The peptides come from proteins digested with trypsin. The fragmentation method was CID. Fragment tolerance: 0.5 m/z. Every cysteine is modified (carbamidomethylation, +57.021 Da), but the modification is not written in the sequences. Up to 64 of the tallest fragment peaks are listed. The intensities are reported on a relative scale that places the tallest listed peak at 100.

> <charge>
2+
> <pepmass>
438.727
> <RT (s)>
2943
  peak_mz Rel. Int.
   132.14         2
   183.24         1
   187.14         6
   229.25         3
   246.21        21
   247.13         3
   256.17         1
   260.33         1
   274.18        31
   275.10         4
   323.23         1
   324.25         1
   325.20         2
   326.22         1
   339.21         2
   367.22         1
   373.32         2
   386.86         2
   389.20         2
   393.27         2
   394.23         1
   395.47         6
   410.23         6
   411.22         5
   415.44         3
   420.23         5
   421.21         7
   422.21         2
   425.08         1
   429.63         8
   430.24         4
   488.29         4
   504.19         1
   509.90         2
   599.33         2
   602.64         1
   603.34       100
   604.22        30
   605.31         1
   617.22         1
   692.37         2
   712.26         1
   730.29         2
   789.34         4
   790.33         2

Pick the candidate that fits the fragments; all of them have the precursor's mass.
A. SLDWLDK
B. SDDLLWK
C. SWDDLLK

C - SWDDLLK.

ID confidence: very high, 98%
Annotation: 373.32 y3+, 488.29 y4+, 603.34 y5+, 789.34 y6+, 274.18 b2+, 389.20 b3+, 504.19 b4+, 730.29 b6+, 246.21 a2+, 429.63 prec-H2O++, 604.22 y5+ isotope, 790.33 y6+ isotope